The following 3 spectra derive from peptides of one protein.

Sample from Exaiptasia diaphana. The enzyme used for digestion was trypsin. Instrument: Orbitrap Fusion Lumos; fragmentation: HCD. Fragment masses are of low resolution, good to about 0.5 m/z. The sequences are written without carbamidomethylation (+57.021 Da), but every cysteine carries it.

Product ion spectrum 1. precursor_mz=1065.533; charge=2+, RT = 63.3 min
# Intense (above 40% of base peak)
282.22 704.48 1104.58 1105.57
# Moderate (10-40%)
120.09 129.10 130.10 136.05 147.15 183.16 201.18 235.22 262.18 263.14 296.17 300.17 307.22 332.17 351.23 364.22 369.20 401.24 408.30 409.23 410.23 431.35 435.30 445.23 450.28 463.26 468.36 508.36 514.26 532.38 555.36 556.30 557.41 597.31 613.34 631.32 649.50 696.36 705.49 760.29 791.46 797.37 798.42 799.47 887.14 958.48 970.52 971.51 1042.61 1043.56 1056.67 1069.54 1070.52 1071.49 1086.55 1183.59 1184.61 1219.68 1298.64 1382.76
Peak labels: immonium F (120.09) | y1-H2O (129.10) | immonium Y (136.05) | y1 (147.15) | b2-H2O (183.16) | b2 (201.18) | y2 (262.18) | b3-H2O (282.22) | b3 (300.17) | y3 (409.23) | a4 (435.30) | b4-H2O (445.23) | b4 (463.26) | y4 (508.36) | b6-H2O (631.32) | b6 (649.50) | y6 (704.48) | y6 isotope (705.49) | y7 (791.46) | prec-H2O^2 (1056.67) | y10-H2O (1086.55) | y10 (1104.58) | y10 isotope (1105.57) | y11 (1219.68) | y12 (1382.76)
Top candidate: VTVYVSVYDPSESPVVFDK
Reliability: high, 99%
Next best: none in contention

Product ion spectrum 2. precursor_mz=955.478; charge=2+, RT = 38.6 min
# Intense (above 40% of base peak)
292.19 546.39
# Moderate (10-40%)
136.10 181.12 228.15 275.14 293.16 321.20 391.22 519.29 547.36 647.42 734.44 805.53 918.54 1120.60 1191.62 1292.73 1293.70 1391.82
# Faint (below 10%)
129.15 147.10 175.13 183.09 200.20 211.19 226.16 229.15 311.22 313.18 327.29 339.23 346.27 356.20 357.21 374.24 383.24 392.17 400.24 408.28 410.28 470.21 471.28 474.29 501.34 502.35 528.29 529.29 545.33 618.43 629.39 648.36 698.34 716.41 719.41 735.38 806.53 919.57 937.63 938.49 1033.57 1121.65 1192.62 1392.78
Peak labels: y1-H2O (129.15) | y1 (147.10) | b2-NH3 (275.14) | b2 (292.19) | y3 (321.20) | b3-NH3 (374.24) | b3 (391.22) | b3 isotope (392.17) | b4-H2O (501.34) | b4 (519.29) | y5-H2O (528.29) | y5 (546.39) | y5 isotope (547.36) | b5 (618.43) | y6-H2O (629.39) | y6 (647.42) | y6 isotope (648.36) | y7-H2O (716.41) | b6 (719.41) | y7 (734.44) | y7 isotope (735.38) | y8 (805.53) | y8 isotope (806.53) | y9 (918.54) | y9 isotope (919.57) | y10 (1033.57) | y11 (1120.60) | y11 isotope (1121.65) | y12 (1191.62) | y12 isotope (1192.62) | y13 (1292.73) | y13 isotope (1293.70) | y14 (1391.82) | y14 isotope (1392.78)
Top candidate: YQVQVTASDIASTPQSSK
Reliability: high, 99%
Next best: none in contention

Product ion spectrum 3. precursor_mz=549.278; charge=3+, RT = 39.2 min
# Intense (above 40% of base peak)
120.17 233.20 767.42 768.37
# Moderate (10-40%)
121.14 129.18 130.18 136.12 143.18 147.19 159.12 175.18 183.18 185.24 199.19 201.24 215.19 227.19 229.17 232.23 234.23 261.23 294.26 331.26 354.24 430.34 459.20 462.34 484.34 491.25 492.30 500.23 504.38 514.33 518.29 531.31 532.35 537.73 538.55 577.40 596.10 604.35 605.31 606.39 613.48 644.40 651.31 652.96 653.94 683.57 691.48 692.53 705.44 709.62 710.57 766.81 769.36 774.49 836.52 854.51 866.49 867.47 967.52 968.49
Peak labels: immonium F (120.17) | y1-H2O (129.18) | y1 (147.19) | a2 (201.24) | b2 (229.17) | y2 (294.26) | y4 (504.38) | y9^2 (537.73) | y11^2 (652.96) | y12^2 (709.62) | y13^2 (766.81) | y6 (774.49)
Top candidate: IDIDDANDNRPIFK
Reliability: high, 99%
Next best: none in contention

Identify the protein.
Uncharacterized protein (A0A913X7I8).